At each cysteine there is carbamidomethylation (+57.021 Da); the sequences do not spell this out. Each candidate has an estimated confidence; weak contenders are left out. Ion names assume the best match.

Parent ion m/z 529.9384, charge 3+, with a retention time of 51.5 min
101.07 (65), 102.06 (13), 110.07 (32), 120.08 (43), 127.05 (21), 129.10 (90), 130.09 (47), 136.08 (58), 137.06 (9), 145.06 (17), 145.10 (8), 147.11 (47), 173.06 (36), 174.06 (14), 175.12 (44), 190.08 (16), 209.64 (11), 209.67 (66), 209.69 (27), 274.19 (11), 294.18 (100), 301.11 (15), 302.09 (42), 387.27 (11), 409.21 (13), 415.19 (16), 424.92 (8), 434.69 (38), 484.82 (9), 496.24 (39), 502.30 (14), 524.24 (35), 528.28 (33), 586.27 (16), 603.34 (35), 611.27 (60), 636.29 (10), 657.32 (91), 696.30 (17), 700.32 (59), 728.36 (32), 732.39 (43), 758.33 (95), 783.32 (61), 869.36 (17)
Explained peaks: 175.12 = y1, 274.19 = y2, 387.27 = y3, 502.30 = y4, 603.34 = y5, 732.39 = y6, 415.19 = b3, 528.28 = b4, 657.32 = b5, 728.36 = b6, 101.07 = Q immonium, 102.06 = E immonium
Peptide candidates: {"REELEAQETDLVR": "firm, 99%"}
PTMs: none
Precursor error: +2.1 ppm
Matched intensity: 26%
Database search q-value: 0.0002
Measured neutral mass: 1586.793 Da
Stretches of unproven order: R1-E3
Probable co-eluting peptide: GDQFDSDFK [z=2] - 147.11 = y1, 173.06 = b2, 294.18 = y2, 301.11 = b3, 409.21 = y3, 496.24 = y4, 758.33 = y6

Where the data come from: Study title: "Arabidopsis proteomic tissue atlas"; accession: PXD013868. The sample analysed here came from Arabidopsis thaliana. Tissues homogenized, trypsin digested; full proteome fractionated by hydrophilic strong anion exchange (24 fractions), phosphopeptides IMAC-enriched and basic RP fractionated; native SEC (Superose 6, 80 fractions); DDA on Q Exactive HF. Sample details: strain: Columbia-0; genotype: wild type. Digestion protease: trypsin. Measured on Q Exactive HF (HCD).